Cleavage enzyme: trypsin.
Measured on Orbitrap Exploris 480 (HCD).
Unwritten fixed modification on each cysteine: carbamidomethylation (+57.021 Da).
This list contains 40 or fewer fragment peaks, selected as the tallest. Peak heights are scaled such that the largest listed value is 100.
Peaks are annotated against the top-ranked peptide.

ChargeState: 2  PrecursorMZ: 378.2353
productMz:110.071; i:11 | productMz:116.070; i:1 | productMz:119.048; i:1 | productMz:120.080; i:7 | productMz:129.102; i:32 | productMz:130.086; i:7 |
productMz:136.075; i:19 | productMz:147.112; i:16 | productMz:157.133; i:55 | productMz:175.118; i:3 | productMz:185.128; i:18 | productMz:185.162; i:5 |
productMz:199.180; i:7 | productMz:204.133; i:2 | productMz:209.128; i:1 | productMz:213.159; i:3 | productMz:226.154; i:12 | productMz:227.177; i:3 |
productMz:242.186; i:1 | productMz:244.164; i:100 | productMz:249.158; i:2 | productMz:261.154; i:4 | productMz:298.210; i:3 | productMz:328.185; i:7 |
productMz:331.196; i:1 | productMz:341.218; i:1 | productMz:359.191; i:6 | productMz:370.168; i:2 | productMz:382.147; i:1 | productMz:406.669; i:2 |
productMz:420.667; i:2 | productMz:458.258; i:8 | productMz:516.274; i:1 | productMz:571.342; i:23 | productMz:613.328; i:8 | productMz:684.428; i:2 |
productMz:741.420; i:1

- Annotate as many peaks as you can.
  y1 (147.11), y2 (244.16), y3 (359.19), y4 (458.26), y5 (571.34), y6 (684.43), b2 (185.13), b3 (298.21), y1-H2O (129.10), y1-NH3 (130.09), y2-H2O (226.15), a2 (157.13), internal IV-CO (185.16), internal IV (213.16), internal IVD (328.19)

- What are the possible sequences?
  ALIVDPK (prob. 0.99)

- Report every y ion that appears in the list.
  y1, y2, y3, y4, y5 and y6.

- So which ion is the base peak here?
  The identity of the m/z 244.164 peak is y2: the last 2 residues (PK), charge 1+.